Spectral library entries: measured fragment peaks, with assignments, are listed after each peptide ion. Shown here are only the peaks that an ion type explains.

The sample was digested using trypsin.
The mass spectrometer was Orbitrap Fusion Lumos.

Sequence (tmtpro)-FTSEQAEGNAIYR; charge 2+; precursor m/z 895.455
[305.212,313] <cleaved tag> | [452.280,999] <b1+> |
[640.353,338] <b3+> | [693.363,976] <y6+> |
[769.399,529] <b4+> | [886.443,341] <precursor-H2O++> |
[893.443,412] <y8+> | [1021.501,670] <y9+> |
[1097.534,352] <b7+> | [1237.573,344] <y11+> |
[1338.618,977] <y12+>
How sure: 99%

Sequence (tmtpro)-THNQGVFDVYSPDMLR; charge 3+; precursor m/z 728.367
[175.118,111] <y1+> | [213.086,31] <int(PD)> |
[243.108,46] <int(NQ)> | [263.102,37] <int(FD)> |
[272.164,172] <b2++> | [305.215,47] <cleaved tag> |
[329.185,356] <b3++> | [384.702,87] <b4-NH3++> |
[393.214,429] <b4++> | [406.261,160] <b1+> |
[413.212,326] <b5-NH3++> | [419.242,240] <y3+> |
[421.725,999] <b5++> | [471.259,233] <b6++> |
[515.324,76] <a2+> | [525.308,35] <b2-H2O+> |
[534.269,31] <y4+> | [543.321,247] <b2+> |
[544.793,47] <b7++> | [593.794,102] <b8-NH3++> |
[602.306,240] <b8++> | [614.297,76] <y5-NH3+> |
[631.321,166] <y5+> | [651.842,21] <b9++> |
[657.363,151] <b3+> | [701.327,36] <y6-NH3+> |
[718.353,247] <y6+> | [785.420,35] <b4+> |
[825.414,15] <b12++> | [842.437,51] <b5+> |
[864.388,18] <y7-NH3+> | [881.417,355] <y7+> |
[913.515,20] <a6+> | [941.511,24] <b6+> |
[980.484,269] <y8+> | [1095.512,205] <y9+> |
[1242.579,331] <y10+> | [1341.645,55] <y11+> |
[1398.670,97] <y12+> | [1526.718,18] <y13+>
How sure: 99%

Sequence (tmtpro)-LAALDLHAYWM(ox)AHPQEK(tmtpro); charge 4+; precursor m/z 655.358
[110.071,602] <imm. H> | [305.214,165] <cleaved tag> |
[390.303,106] <a1+> | [403.239,361] <y4++> |
[418.300,301] <b1+> | [451.318,179] <y1+> |
[489.334,241] <b2+> | [519.816,349] <b7++> |
[555.334,410] <b8++> | [560.372,348] <b3+> |
[580.362,310] <y2+> | [636.868,257] <b9++> |
[723.374,204] <b16+++> | [758.897,196] <y10-CH4SO++> |
[788.481,999] <b5+> | [790.895,190] <y10++> |
[805.472,929] <y4+> | [901.568,469] <b6+>
How sure: 99%

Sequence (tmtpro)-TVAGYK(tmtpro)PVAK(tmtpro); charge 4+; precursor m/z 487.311
[136.075,592] <imm. Y> | [305.213,685] <cleaved tag> |
[359.742,232] <y4++> | [406.261,221] <b1+> |
[451.318,600] <y1+> | [505.329,443] <b2+> |
[522.356,999] <y2+> | [614.879,810] <b6++> |
[621.423,276] <y3+> | [633.387,714] <b4+> |
[718.475,407] <y4+> | [796.450,157] <b5+>
How sure: 99%